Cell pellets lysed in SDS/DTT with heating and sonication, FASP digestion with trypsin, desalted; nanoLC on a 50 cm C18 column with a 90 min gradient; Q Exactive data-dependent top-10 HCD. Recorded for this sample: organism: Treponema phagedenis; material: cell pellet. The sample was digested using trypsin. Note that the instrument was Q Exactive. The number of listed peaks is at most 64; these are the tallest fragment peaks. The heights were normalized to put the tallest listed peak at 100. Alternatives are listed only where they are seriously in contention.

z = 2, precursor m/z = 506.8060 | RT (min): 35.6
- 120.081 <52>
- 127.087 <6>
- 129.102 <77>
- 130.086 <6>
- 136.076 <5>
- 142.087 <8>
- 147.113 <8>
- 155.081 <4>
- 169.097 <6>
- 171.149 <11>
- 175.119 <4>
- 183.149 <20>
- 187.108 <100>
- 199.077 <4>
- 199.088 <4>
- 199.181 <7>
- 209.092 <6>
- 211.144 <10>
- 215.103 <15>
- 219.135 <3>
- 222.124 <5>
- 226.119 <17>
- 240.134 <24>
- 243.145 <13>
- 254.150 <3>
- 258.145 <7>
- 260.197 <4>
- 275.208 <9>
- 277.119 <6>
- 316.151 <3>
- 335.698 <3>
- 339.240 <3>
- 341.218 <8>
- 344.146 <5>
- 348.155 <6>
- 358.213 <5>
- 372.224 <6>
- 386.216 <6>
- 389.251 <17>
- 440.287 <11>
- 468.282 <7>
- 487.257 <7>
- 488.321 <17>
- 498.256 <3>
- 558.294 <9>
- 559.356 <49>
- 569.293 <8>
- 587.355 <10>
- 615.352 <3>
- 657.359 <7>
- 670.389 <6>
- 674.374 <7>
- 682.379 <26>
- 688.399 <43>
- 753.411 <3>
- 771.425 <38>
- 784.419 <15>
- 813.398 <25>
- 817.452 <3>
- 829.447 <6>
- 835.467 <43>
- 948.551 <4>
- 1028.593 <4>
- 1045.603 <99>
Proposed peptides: {"KIPVEDALK": "90%"}
Modified residues: none | Elemental formula: C46H81N11O14 | Theoretical neutral mass: 1011.5964 Da | Mass error: +1.0 ppm | Bonds covered: 5 of 8 | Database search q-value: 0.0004 | From protein: Urease accessory protein UreF (ureF, A0A1H9JCF5) | Residues the ladder does not order: K1-I2, V4-D6
Peaks accounted for: 147.113 -> y1+, 260.197 -> y2+, 674.374 -> y6+, 771.425 -> y7+, 386.216 -> y7++, 339.240 -> b3+, 682.379 -> b6+, 753.411 -> b7+, 129.102 -> y1-H2O+, 130.086 -> y1-NH3+, 211.144 -> b4-NH3++
Likely interfering peptide: DVEKPIFEAVNKK (3+), giving 215.103 -> b2+, 275.208 -> y2+, 344.146 -> b3+, 389.251 -> y3+, 488.321 -> y4+, 559.356 -> y5+, 569.293 -> b5+, 688.399 -> y6+, 829.447 -> b7+, 835.467 -> y7+, 948.551 -> y8+, 1045.603 -> y9+